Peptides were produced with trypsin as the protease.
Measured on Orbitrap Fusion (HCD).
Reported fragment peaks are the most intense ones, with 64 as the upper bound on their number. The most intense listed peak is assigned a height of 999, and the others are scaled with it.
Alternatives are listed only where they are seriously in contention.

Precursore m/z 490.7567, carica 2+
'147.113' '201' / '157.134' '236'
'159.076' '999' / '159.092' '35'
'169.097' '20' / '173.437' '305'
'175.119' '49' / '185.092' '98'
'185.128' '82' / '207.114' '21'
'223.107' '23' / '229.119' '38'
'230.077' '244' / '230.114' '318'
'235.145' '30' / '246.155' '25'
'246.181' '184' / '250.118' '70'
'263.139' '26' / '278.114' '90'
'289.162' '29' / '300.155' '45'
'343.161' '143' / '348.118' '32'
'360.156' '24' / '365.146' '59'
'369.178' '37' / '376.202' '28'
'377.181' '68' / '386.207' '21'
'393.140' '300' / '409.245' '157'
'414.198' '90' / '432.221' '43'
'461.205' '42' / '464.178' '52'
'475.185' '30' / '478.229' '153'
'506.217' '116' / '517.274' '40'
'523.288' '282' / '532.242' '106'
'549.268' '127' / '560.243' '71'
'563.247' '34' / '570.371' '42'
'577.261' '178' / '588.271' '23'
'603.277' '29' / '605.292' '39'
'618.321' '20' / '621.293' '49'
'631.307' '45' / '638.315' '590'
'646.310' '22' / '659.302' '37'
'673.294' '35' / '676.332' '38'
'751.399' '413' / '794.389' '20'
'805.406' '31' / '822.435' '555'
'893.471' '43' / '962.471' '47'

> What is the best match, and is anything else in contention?
- SAALDNYVK | 0.99

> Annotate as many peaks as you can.
147.113 y1; 157.134 int(AL-CO); 159.076 b2; 185.128 int(AL); 229.119 int(LD); 230.077 int(DN); 230.114 b3; 235.145 int(YV-CO); 246.181 y2; 250.118 int(NY-CO); 263.139 int(YV); 278.114 int(NY); 300.155 int(ALD); 343.161 int(LDN); 376.202 y6^2; 377.181 int(NYV); 393.140 int(DNY); 409.245 y3; 414.198 int(ALDN); 523.288 y4; 621.293 y5-NH3; 638.315 y5; 751.399 y6; 805.406 y7-NH3; 822.435 y7; 893.471 y8

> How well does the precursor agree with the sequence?
The expected m/z is 490.7560, making the error +1.4 ppm.